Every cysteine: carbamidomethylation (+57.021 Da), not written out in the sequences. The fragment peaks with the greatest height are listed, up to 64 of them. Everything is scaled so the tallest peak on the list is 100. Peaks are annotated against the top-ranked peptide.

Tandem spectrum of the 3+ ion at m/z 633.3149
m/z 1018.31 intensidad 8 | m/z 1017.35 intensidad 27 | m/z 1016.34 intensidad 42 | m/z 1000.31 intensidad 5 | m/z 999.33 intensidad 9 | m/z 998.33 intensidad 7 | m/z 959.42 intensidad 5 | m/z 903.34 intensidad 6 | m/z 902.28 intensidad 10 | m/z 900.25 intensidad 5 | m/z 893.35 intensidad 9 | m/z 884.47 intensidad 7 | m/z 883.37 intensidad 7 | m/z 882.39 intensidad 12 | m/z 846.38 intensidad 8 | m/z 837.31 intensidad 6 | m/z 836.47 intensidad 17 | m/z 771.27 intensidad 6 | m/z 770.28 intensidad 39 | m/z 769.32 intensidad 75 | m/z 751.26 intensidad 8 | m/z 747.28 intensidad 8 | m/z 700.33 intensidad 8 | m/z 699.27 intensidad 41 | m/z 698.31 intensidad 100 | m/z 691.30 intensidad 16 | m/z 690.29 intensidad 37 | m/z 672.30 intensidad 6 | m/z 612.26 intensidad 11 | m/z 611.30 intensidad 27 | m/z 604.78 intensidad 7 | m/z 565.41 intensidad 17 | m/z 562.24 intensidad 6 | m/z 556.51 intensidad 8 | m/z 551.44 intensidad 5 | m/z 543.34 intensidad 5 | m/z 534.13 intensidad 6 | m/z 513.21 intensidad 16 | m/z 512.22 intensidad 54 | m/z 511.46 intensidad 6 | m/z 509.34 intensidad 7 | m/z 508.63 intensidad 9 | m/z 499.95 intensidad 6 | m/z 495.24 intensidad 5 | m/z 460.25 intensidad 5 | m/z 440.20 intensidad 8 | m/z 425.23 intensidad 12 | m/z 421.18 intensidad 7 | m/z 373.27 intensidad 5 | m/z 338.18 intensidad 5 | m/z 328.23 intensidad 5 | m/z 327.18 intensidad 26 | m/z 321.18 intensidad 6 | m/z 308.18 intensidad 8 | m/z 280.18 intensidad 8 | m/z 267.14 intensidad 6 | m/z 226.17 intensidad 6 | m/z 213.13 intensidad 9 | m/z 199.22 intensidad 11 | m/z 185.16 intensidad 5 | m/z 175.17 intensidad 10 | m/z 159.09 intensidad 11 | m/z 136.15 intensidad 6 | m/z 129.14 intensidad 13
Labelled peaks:
m/z 175.17: y1
m/z 338.18: y2
m/z 425.23: y3
m/z 213.13: y3^2
m/z 512.22: y4
m/z 611.30: y5
m/z 698.31: y6
m/z 769.32: y7
m/z 882.39: y8
m/z 604.78: y11^2
m/z 226.17: b2
m/z 373.27: b3
m/z 460.25: b4
m/z 690.29: b6
m/z 902.28: b8
m/z 1016.34: b9
m/z 508.63: b9^2
m/z 565.41: b10^2
m/z 321.18: y2-NH3
m/z 495.24: y4-NH3
m/z 751.26: y7-H2O
m/z 543.34: b5-H2O
m/z 672.30: b6-H2O
m/z 556.51: y10^2 or b10-H2O^2
m/z 136.15: Imm-Y
m/z 513.21: y4 iso1
m/z 612.26: y5 iso1
m/z 691.30: b6 iso1
m/z 699.27: y6 iso1
m/z 770.28: y7 iso1
m/z 883.37: y8 iso1
m/z 903.34: b8 iso1
m/z 1017.35: b9 iso1
Call: KPFSTEPN(+0.98)NLASVSSYR (60%); KPFSTEPNN(+0.98)LASVSSYR (35%)
The site of the modification is ambiguous.
Measured neutral mass: 1896.923 Da

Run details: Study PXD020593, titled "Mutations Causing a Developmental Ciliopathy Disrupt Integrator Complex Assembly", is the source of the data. The study's record names Drosophila melanogaster and Homo sapiens. The sample: strain: S2. Protease: trypsin. Measurements were performed with Orbitrap Fusion as the instrument. Low-resolution MS/MS; allow 0.5 m/z on fragment masses.